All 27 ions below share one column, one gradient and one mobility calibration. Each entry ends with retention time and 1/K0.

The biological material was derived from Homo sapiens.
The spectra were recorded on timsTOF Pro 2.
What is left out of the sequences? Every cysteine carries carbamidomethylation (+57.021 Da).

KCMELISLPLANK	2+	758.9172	70.3	1.059
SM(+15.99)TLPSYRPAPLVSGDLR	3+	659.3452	64.9	0.884
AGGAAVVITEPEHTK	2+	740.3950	40.1	1.081
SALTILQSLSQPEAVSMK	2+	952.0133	90.8	1.166
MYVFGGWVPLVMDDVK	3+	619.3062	103.1	0.928
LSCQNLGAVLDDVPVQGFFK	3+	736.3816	99.2	1.005
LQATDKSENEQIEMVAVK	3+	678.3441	54.3	0.912
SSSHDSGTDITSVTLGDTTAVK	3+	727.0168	58.5	0.938
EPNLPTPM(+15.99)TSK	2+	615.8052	44.1	0.951
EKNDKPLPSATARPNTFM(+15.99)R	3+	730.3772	35.0	1.009
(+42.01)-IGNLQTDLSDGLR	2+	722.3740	89.6	1.007
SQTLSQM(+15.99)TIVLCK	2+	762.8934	56.6	1.072
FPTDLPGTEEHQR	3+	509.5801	48.6	0.831
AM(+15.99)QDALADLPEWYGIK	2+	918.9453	87.1	1.132
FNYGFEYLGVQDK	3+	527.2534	76.9	0.840
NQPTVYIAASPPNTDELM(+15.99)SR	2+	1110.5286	66.6	1.249
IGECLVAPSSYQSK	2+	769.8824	56.1	1.050
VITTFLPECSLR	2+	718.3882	75.0	1.023
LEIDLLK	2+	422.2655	70.7	0.811
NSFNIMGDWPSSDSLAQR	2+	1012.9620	83.4	1.184
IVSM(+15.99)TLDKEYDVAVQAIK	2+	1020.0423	71.6	1.253
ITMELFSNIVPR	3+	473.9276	89.0	0.833
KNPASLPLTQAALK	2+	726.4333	55.4	1.029
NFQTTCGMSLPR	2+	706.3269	57.3	1.003
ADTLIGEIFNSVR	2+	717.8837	96.0	1.032
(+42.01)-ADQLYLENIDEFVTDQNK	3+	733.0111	101.3	0.969
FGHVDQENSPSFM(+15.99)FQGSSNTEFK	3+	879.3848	62.4	0.982